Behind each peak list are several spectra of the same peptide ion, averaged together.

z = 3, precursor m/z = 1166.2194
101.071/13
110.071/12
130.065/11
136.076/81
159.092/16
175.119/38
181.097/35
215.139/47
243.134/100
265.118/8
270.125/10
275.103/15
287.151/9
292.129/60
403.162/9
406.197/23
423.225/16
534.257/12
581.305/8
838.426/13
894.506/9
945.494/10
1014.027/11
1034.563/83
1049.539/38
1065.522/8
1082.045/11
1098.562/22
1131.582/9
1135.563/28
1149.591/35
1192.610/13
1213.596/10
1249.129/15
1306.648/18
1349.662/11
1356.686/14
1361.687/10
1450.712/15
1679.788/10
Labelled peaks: y1 +R (175.119), y5 (581.305), y8 +LSL (894.506), y10 +GM(ox) (1098.562), y11 +N(deam) (1213.596), b2 +LE (243.134), b3 +Y (406.197), b4 +Q (534.257), y10-CH4SO (1034.563), y11-CH4SO (1149.591), y13-CH4SO (1361.687), a2 (215.139), internal YQ (292.129), internal WTN(deam) (403.162), immonium Q (101.071), immonium H (110.071), immonium Y (136.076), immonium W (159.092)
ID: LEYQWTN(deam)NIGDAHTIGTRPDN(deam)GM(ox)LSLGVSYR, 45%; or LEYQWTNN(deam)IGDAHTIGTRPDN(deam)GM(ox)LSLGVSYR, 40%
The fragments leave the site open.

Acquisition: In terms of species, the sample is from Escherichia coli. The technique used to fragment the peptides was HCD.